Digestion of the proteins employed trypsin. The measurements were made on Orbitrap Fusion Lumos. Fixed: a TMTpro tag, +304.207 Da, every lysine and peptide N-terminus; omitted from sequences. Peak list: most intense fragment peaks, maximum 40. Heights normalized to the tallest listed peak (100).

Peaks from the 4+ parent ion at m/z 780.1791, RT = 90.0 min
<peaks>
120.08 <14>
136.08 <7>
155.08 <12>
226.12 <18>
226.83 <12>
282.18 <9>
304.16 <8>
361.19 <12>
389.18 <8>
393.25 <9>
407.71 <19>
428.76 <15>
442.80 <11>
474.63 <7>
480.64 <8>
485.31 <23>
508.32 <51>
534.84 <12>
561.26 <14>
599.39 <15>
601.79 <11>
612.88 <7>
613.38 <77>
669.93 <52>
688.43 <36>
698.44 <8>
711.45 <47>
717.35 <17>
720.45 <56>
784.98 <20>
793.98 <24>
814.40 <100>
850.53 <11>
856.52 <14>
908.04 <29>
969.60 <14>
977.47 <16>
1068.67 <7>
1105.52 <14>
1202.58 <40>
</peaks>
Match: FKMPIITFIDTPGAYPGVGAEER - near certain, 99%
PTMs: only the fixed ones
Chemical formula: C132[13C]14H227N29[15N]4O39S
Error: +0.2 ppm
Intensity explained: 77%
Cleavages seen: 15 of 22
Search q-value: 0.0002
Neutral mass: 3116.687 Da
Residues the ladder does not order: F1-K2, P4-I5, G13-A14, G17-V18, G19-E21, E22-R23
Identified fragments: {"304.16": "y2", "561.26": "y5", "717.35": "y7", "814.40": "y8", "407.71": "y8++", "977.47": "y9", "1105.52": "y11", "1202.58": "y12", "601.79": "y12++", "442.80": "b2++", "508.32": "b3++", "613.38": "b5++", "669.93": "b6++", "720.45": "b7++", "793.98": "b8++", "850.53": "b9++", "908.04": "b10++", "711.45": "b7-H2O++", "784.98": "b8-H2O++", "155.08": "int. PG", "226.12": "int. PGA", "389.18": "int. PGAY", "120.08": "imm F", "136.08": "imm Y"}